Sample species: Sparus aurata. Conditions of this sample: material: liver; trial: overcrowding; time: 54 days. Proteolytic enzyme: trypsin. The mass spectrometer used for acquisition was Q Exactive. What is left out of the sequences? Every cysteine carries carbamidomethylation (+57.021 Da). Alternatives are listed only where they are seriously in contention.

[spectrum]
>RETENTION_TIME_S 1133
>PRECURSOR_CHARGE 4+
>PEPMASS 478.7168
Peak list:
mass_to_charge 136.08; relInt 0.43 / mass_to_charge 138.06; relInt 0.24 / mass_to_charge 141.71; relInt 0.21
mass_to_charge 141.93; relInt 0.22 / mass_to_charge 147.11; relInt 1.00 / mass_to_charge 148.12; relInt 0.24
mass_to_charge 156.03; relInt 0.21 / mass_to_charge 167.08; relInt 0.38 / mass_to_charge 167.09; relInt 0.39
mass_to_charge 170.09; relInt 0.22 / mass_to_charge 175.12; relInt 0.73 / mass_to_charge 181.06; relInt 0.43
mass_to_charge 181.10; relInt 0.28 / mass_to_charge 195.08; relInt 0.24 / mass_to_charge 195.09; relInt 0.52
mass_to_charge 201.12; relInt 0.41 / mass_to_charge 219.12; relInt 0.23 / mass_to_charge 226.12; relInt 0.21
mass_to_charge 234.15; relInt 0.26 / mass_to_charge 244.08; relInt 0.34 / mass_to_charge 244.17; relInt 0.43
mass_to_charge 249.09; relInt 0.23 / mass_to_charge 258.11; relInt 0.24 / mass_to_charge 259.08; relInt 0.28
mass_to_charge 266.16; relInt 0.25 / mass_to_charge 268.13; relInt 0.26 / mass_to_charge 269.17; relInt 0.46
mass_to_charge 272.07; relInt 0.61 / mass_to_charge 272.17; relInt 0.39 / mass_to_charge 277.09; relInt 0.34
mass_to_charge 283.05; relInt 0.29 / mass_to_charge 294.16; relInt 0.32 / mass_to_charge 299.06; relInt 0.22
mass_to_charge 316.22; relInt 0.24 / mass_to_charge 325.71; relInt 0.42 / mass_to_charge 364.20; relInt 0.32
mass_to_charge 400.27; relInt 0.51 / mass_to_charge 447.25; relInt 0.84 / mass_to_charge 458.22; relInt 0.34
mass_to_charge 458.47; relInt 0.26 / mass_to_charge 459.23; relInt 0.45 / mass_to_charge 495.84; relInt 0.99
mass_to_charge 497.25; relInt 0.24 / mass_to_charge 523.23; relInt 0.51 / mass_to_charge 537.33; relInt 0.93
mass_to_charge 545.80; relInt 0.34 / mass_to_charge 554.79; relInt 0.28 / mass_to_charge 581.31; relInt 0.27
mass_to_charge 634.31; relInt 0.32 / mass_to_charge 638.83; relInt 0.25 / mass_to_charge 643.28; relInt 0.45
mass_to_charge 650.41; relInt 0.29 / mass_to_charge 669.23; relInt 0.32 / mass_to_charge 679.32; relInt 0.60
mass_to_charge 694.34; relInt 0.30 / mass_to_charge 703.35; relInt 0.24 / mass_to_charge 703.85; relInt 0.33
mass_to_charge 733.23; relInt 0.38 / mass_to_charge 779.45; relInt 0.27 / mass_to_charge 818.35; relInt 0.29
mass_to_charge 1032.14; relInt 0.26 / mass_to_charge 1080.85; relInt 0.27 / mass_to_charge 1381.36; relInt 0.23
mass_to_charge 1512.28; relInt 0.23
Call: QCAM(ox)EDAHSSELHRPK
Conf.: almost certain, 99%
Modifications: oxidation on M4
Intensity explained: 31%
Backbone bonds with an ion: 10 of 15
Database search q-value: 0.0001
Protein: Ubiquitin-like modifier-activating enzyme 5 (UBA5, A0A671VZY5)
Position in protein: 25-40
Species: Sparus aurata
Order not shown by the fragments: Q1-M4, H8-S10
Fragment assignments: [(147.11, "y1"), (244.17, "y2"), (400.27, "y3"), (537.33, "y4"), (269.17, "y4 2+"), (650.41, "y5"), (325.71, "y5 2+"), (779.45, "y6"), (545.80, "y9 2+"), (364.20, "y9 3+"), (581.31, "y10 2+"), (638.83, "y11 2+"), (703.35, "y12 2+"), (694.34, "y12-H2O 2+"), (272.07, "b2-NH3"), (733.23, "b6-H2O"), (703.85, "y12 2+ isotope")]